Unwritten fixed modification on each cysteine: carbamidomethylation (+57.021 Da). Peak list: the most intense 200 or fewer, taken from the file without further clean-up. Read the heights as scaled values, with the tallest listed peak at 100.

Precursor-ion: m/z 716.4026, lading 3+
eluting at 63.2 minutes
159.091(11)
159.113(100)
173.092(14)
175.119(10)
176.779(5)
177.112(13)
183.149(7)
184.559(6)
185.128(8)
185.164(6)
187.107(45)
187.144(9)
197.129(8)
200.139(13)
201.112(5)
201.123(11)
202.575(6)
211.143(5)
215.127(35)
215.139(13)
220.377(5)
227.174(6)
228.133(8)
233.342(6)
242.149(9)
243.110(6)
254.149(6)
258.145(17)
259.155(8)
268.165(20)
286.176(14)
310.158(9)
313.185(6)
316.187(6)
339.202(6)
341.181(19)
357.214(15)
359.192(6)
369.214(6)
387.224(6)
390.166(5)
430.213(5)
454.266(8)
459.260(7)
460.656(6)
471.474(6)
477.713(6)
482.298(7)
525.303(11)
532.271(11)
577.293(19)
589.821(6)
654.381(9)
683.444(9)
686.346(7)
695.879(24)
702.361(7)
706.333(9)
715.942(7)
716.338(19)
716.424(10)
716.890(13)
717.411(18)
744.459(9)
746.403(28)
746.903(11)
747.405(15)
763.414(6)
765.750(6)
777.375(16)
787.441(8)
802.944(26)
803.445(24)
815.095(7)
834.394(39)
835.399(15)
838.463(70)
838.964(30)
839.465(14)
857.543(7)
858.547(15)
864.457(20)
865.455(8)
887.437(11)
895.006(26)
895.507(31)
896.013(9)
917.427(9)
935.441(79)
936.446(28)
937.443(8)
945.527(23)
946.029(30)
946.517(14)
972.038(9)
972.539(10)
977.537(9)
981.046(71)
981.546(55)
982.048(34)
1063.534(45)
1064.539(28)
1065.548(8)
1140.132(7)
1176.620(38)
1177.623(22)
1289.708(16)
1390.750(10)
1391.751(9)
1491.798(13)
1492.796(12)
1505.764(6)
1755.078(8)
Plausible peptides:
1) SVATLAITTLLKTGAESSVER [very strong, 99%]
Mods: none | Explained intensity: 73% | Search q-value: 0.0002
Assignments: 159.113 = a2; 173.092 = AT internal; 175.119 = y1; 185.128 = LA internal; 187.107 = b2; 187.144 = TL-CO internal; 197.129 = TL-H2O internal; 215.139 = TL internal; 227.174 = LL internal; 258.145 = b3; 268.165 = ATL-H2O internal; 286.176 = ATL internal; 316.187 = ITT internal; 341.181 = b4-H2O; 357.214 = ATLA internal; 359.192 = b4; 387.224 = AITT internal; 454.266 = b5-H2O; 525.303 = b6-H2O; 532.271 = y10++; 577.293 = y5; 695.879 = y13++; 706.333 = y6; 746.403 = y14++; 746.903 = y14++ 13C; 747.405 = y14++ 13C2; 777.375 = y7; 802.944 = y15++; 803.445 = y15++ 13C; 834.394 = y8; 835.399 = y8 13C; 838.463 = y16++; 838.964 = y16++ 13C; 839.465 = y16++ 13C2; 895.006 = y17++; 895.507 = y17++ 13C; 896.013 = y17++ 13C2; 917.427 = y9-H2O; 935.441 = y9; 936.446 = y9 13C; 937.443 = y9 13C2; 945.527 = y18++; 946.029 = y18++ 13C; 972.038 = y19-H2O++; 972.539 = y19-H2O++ 13C; 981.046 = y19++; 981.546 = y19++ 13C; 982.048 = y19++ 13C2; 1063.534 = y10; 1064.539 = y10 13C; 1065.548 = y10 13C2; 1176.620 = y11; 1177.623 = y11 13C; 1289.708 = y12; 1390.750 = y13; 1391.751 = y13 13C; 1491.798 = y14; 1492.796 = y14 13C

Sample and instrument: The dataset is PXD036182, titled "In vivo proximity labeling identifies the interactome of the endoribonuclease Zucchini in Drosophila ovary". In terms of species, the sample is from Drosophila melanogaster. Recorded for this sample: material: ovary; extract: streptavidin-enriched biotinylated peptides. Cleaved with trypsin. Spectra were acquired by HCD fragmentation; the instrument was Orbitrap Eclipse.